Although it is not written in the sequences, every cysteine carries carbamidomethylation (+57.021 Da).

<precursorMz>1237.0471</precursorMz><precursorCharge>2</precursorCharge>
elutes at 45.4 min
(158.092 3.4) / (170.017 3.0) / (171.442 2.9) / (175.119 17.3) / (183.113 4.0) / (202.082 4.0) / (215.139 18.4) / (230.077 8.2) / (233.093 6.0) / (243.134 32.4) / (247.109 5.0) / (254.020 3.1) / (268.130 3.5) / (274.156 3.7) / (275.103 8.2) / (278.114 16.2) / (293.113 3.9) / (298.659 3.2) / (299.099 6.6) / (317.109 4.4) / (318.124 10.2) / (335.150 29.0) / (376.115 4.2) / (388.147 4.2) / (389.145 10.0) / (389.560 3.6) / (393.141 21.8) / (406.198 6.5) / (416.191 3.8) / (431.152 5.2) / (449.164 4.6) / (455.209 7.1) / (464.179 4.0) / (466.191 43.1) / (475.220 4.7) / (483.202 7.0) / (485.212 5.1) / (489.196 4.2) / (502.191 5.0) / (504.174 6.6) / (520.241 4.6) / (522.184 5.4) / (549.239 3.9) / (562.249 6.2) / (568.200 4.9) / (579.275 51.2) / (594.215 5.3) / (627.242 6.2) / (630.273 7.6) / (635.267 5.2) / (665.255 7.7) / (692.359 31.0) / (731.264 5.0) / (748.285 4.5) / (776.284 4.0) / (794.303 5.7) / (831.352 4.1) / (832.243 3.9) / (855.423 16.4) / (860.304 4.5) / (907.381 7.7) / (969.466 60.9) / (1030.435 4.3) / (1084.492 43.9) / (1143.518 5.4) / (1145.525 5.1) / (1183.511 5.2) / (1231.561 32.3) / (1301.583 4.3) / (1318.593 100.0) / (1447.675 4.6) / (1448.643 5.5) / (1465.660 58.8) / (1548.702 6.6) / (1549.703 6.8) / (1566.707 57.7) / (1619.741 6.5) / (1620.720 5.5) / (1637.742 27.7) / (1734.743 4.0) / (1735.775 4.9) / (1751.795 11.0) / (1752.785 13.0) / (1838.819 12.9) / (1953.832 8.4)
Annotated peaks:
- y10, 1318.593
- y7, 969.466
- y11, 1465.660
- y12, 1566.707
- y4, 579.275
- y8, 1084.492
- y3, 466.191
- b2, 243.134
- y9, 1231.561
- y5, 692.359
- y2, 335.150
- y13, 1637.742
- YND internal, 393.141
- a2, 215.139
- y1, 175.119
- y6, 855.423
- YN internal, 278.114
- y14 isotope, 1752.785
- y15, 1838.819
- y14, 1751.795
- y2-NH3, 318.124
- y16, 1953.832
- ND internal, 230.077
- EY-H2O internal, 275.103
- b8, 907.381
- y12-H2O isotope, 1549.703
- y12-H2O, 1548.702
- NDS-H2O internal, 299.099
- y13-H2O, 1619.741
- b3, 406.198
- y4-NH3, 562.249
- y13-NH3, 1620.720
- y11-NH3, 1448.643
- EYND internal, 522.184
- NDSN internal, 431.152
- b5, 635.267
- b4, 520.241
- y3-NH3, 449.164
- NDS internal, 317.109
- DSNA internal, 388.147
- SFDN internal, 464.179
- SN internal, 202.082
- EY internal, 293.113
- y1-NH3, 158.092
Hits:
- IEYNDSNATFSFDNYILMCR, probability 0.99
Mods: only the fixed ones
Monoisotopic mass: 2472.0726 Da
Precursor error: +2.8 ppm
Explained intensity: 81%
Cleavages seen: 18 of 19
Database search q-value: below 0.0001
Taxon: Flavobacterium johnsoniae
Order taken from the database: I1-E2

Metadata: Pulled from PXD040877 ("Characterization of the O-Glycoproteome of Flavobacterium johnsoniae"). The sample was obtained from Flavobacterium johnsoniae UW101. Cells fractionated into membrane, soluble and culture fluid; SDS-PAGE, 12 gel bands excised, in-gel trypsin digestion; label-free LC-MS/MS on Orbitrap Fusion Lumos. Digestion was done with trypsin. Measurements were performed with Orbitrap Fusion Lumos as the instrument.